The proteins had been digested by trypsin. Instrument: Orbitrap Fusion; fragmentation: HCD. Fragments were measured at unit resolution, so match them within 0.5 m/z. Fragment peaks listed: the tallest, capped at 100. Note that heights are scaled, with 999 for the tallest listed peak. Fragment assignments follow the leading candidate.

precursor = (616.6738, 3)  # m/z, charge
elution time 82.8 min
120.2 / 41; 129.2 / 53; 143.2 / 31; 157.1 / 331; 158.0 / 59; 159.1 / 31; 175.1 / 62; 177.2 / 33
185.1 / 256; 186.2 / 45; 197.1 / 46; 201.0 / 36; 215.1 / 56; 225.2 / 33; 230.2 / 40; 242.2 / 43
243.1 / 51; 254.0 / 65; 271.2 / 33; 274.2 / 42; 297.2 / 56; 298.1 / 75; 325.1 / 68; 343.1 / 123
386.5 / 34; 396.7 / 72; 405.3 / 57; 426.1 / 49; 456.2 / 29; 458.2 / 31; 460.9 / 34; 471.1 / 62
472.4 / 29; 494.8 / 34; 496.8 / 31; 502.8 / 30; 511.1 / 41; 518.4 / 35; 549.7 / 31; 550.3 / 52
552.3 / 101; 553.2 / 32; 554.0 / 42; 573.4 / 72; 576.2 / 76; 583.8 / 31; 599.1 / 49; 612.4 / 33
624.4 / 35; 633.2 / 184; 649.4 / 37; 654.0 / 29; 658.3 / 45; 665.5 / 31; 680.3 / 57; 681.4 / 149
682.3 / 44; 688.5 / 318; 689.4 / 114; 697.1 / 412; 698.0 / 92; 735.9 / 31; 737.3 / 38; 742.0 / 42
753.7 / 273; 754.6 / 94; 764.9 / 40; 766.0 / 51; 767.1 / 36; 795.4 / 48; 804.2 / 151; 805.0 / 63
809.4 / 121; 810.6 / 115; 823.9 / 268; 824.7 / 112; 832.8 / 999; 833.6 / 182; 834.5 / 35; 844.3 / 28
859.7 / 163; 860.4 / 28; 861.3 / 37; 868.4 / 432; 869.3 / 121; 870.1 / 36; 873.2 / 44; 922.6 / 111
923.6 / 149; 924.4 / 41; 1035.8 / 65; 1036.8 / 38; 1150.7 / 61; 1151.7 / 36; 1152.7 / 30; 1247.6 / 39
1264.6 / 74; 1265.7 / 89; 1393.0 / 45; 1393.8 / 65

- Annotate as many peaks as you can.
  y1 +R 175.1
y2 +V 274.2
y4 +FM 552.3
y6 +KE 809.4
y7 +L 922.6
y8++ +I 518.4
y10 +ND 1264.6
y10++ 633.2
y11++ +Q 697.1
y12++ +I 753.7
y13++ +T 804.2
y14++ +G 832.8
y15++ +A 868.4
b2 +LA 185.1
b3 +G 242.2
b4 +T 343.1
b7-H2O 680.3
a2 or y1-H2O 157.1
y5 or b7-NH3 681.4
y14-NH3++ or y14-H2O++ 823.9
imm(F) 120.2
y4 iso1 553.2

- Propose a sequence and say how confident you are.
  LAGTIQNDILKEFMVR, almost certain, 99%

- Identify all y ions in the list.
  y1, y2, y4, y6, y7, y8, y10, y11, y12, y13, y14 and y15.